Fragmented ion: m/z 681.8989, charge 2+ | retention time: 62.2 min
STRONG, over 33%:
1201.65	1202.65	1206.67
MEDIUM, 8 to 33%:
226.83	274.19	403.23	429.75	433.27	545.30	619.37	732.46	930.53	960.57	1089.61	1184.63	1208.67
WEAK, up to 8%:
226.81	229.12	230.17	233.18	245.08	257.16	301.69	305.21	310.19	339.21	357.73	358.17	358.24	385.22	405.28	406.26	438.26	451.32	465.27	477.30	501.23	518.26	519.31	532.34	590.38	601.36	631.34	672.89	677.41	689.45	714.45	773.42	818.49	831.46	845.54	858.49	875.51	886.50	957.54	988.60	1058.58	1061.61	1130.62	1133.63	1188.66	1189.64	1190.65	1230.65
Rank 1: (tmtpro)-QVSIIDEVR
Probability correct: 99%
Other possibilities: nothing close
Modifications: a TMTpro tag on the N-terminus
Molecular formula: C53[13C]7H104N14[15N]2O19
Theoretical neutral mass: 1361.7839 Da
Bond coverage: 7 of 8
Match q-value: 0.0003
Observed mass: 1361.783 Da
Order not fixed by the main ion series: V8-R9
Assignments: y2-NH3 at 257.16; y2 at 274.19; cleaved tag at 305.21; y3-H2O at 385.22; y3 at 403.23; a1 at 405.28; b1 at 433.27; y4-NH3 at 501.23; y4 at 518.26; b2 at 532.34; b3-H2O at 601.36; b3 at 619.37; y5 at 631.34; p-H2O^2 at 672.89; b4-H2O at 714.45; b4 at 732.46; y7 at 831.46; b5 at 845.54; y8 at 930.53; b6 at 960.57; a7 at 1061.61; b7 at 1089.61

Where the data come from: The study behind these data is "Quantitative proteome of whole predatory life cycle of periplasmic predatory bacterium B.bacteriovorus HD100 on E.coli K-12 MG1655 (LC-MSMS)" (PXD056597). In terms of species, the sample is from Bdellovibrio bacteriovorus HD100. Sample details: strain: HD100 and K-12 MG1655; material: cell pellet; genotype: wild type; medium: Ca/HEPES buffer. Cleavage enzyme: trypsin. Data acquired on Orbitrap Fusion Lumos.